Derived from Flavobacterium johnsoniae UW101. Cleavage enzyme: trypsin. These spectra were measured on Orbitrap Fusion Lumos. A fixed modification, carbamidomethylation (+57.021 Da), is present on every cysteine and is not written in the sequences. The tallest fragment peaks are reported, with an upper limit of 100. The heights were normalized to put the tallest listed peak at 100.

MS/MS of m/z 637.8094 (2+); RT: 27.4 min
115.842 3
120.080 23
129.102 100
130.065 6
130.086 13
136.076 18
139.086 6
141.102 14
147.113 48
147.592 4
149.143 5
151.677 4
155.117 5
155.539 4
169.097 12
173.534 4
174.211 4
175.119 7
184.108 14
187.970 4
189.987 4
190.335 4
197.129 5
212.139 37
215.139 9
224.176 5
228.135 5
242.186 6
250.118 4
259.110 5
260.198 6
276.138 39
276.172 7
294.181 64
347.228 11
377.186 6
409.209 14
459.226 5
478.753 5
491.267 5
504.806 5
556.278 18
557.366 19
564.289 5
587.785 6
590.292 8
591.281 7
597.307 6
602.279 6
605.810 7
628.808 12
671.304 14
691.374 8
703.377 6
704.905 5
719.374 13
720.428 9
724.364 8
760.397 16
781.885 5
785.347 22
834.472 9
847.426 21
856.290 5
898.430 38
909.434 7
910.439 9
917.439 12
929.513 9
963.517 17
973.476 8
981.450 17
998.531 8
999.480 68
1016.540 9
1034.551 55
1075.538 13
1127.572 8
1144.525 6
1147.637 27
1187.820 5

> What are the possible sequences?
M(+15.99)KTLNDFDFK (confidence 0.99)

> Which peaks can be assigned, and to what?
147.113: y1+, 294.181: y2+, 409.209: y3+, 556.278: y4+, 671.304: y5+, 785.347: y6+, 898.430: y7+, 999.480: y8+, 1127.572: y9+, 564.289: y9++, 276.138: b2+, 377.186: b3+, 129.102: y1-H2O+, 130.086: y1-NH3+, 276.172: y2-H2O+, 212.139: b2-CH4SO+, 259.110: b2-NH3+, 917.439: b8-CH4SO+, 605.810: p-CH4SO++, 628.808: p-H2O++, 120.080: imm F
Another precursor seems to contribute: KLAENYPISIK, 2+, precursor 638.37. Ions: 242.186: b2+, 260.198: y2+, 347.228: y3+, 557.366: y5+, 719.374: b6+, 720.428: y6+, 834.472: y7+, 929.513: b8+, 963.517: y8+, 1016.540: b9+, 1034.551: y9+, 1147.637: y10+